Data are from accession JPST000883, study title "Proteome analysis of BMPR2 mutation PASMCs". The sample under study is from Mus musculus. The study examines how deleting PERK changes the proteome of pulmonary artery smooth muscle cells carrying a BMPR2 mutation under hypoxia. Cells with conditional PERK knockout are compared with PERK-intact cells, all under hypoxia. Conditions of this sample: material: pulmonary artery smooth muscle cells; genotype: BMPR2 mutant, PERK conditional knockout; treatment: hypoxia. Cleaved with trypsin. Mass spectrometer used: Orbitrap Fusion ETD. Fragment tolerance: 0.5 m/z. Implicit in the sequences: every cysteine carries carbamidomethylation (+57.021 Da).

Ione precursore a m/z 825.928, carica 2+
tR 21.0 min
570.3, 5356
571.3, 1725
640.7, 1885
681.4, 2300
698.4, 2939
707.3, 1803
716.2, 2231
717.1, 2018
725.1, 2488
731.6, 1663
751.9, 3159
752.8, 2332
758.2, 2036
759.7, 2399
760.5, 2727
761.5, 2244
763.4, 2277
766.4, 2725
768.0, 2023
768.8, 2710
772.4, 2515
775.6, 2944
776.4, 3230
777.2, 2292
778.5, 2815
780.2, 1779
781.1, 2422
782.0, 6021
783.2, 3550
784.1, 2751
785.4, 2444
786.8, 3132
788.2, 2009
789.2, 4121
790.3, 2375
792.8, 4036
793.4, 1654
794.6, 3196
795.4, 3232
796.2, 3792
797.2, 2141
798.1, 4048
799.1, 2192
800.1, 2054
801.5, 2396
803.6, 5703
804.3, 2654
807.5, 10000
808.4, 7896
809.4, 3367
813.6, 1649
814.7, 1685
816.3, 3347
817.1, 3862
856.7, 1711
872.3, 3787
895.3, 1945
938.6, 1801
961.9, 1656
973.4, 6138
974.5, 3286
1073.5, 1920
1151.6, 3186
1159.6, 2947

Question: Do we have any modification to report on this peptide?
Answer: No, none.

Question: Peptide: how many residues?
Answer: Residue count: 16.

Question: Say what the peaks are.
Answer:
570.3 y5
698.4 y6 +Q
785.4 y7 +S
872.3 y8 +S
973.4 y9 +T
1159.6 y11 +SV
681.4 y6-NH3 or y13²⁺
817.1 precursor-H2O²⁺
571.3 y5 M+1
974.5 y9 M+1

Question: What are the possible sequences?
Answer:
1. AMSTTSVTSSQPGKLR (high, 99%)

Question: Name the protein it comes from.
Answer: Drebrin-like protein (Dbnl, Q62418), residues 275 to 290.

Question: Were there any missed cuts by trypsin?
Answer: 1 skipped, after K14.